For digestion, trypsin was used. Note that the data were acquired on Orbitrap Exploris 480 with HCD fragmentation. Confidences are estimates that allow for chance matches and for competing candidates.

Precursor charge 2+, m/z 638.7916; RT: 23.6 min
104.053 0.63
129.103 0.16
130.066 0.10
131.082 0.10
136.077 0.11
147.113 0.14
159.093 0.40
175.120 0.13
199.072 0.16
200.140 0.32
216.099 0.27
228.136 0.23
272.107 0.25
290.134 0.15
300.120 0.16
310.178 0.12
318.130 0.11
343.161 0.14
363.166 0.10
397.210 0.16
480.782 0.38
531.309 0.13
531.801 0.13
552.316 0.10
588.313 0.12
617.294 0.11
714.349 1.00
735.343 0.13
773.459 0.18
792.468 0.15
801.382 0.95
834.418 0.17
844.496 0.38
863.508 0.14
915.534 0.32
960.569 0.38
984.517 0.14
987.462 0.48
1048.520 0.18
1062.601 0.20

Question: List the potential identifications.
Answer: GTMWSPGYSYK, very high, 99%

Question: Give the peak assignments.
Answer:
m/z 104.053: M immonium
m/z 129.103: y1-H2O
m/z 131.082: a2
m/z 136.077: Y immonium
m/z 147.113: y1
m/z 159.093: W immonium
m/z 272.107: b3-H2O
m/z 290.134: internal MW-CO
m/z 310.178: y2
m/z 318.130: internal MW
m/z 397.210: y3
m/z 617.294: y5
m/z 714.349: y6
m/z 801.382: y7
m/z 987.462: y8
Likely co-fragmented peptide: TNFAALEDKLR (2+, m/z 639.35): y1 175.120, b2 216.099, b3 363.166, y6 773.459, y7 844.496, y8 915.534, y9 1062.601